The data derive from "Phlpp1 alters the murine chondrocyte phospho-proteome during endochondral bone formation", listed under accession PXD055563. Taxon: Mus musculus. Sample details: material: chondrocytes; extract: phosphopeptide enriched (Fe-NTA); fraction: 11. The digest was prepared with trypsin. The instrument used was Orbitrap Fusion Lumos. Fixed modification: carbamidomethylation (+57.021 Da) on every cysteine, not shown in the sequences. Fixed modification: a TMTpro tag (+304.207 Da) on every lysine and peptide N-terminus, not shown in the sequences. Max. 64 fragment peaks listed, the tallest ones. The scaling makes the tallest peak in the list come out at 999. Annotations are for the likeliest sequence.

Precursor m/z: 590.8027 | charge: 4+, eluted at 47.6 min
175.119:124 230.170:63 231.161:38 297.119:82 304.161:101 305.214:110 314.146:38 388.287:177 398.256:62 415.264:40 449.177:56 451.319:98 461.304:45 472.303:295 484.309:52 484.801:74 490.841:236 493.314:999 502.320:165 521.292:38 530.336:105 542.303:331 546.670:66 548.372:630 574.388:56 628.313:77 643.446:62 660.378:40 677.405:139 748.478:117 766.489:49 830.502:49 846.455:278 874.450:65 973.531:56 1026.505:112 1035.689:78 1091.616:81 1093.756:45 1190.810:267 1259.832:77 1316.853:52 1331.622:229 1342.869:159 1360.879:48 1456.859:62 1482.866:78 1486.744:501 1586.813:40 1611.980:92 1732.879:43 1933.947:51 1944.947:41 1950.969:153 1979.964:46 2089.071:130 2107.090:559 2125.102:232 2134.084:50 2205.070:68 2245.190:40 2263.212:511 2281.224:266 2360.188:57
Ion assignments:
175.12: y1 +R
304.16: y2 +E
1486.74: y9
1732.88: y11 +FV
231.16: b1++ +R
628.31: b2 +S(ph)
874.45: b4 +FV
530.34: b2-H3PO4
677.41: b3-H3PO4
846.46: a4
2360.19: precursor
305.21: tag ion
Proposed sequence: RS(ph)FVPEEEKHEER
Reliability: 90%
Lower-ranked matches: none close
Chemical formula: C87[13C]14H161N24[15N]4O34P
Monoisotopic mass: 2359.1819 Da
Error: -0.1 ppm
Backbone bonds with an ion: 5 of 12
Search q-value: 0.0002
Protein match: PHD finger protein 14 (Phf14, Q9D4H9)
Species: Mus musculus
Measured neutral mass: 2359.182 Da